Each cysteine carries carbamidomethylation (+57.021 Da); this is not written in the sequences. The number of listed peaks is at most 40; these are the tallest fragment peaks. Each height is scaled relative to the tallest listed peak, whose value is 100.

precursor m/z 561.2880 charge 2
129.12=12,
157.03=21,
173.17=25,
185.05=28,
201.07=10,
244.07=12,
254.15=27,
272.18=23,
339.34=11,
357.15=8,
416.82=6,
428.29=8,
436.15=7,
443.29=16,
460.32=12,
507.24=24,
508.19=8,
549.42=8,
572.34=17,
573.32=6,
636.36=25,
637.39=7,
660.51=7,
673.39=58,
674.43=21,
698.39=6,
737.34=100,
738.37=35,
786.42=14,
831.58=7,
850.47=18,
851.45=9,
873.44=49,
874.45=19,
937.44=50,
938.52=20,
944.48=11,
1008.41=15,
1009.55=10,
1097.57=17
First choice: LASITEAM[+15.9949]NR (confidence 90%)
Chemical formula: C45H80N14O17S; Calculated monoisotopic mass: 1120.5547 Da; Precursor neutral mass: 1120.561 Da; Order not fixed by the main ion series: M8-R10
Labelled peaks:
m/z 436.15: y3
m/z 507.24: y4
m/z 636.36: y5
m/z 737.34: y6
m/z 850.47: y7
m/z 937.44: y8
m/z 1008.41: y9
m/z 185.05: b2
m/z 272.18: b3
m/z 416.82: y7-18(2+)
m/z 460.32: y8-18(2+)
m/z 254.15: b3-18
m/z 244.07: a3
m/z 357.15: a4
m/z 157.03: y1-18 or a2
m/z 508.19: y4 13C
m/z 637.39: y5 13C
m/z 738.37: y6 13C
m/z 851.45: y7 13C
m/z 938.52: y8 13C
m/z 1009.55: y9 13C

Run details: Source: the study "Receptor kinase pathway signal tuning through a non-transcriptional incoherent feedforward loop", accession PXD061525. Sample organism: Arabidopsis thaliana. The study asks how CLE45 peptide signalling through the receptor kinase BAM3 regulates its downstream effector MAKR5 in Arabidopsis vascular development. MAKR5-GFP was immunoprecipitated from wild-type or bam3-2 backgrounds after mock or CLE45 treatment in three experiments (roots, seedlings, VISUAL-assay cotyledons). Interactors and MAKR5 phosphorylation were analysed by LC-MS/MS. Sample conditions: treatment: CLE45 peptide; material: roots; dose: 20 nM; time: 3 h treatment; extract: anti-GFP immunoprecipitate, gel lane 15-250 kDa. Enzymatic digestion was performed using trypsin. Data were collected on Orbitrap Fusion. MS2 resolution: low (0.5 m/z tolerance).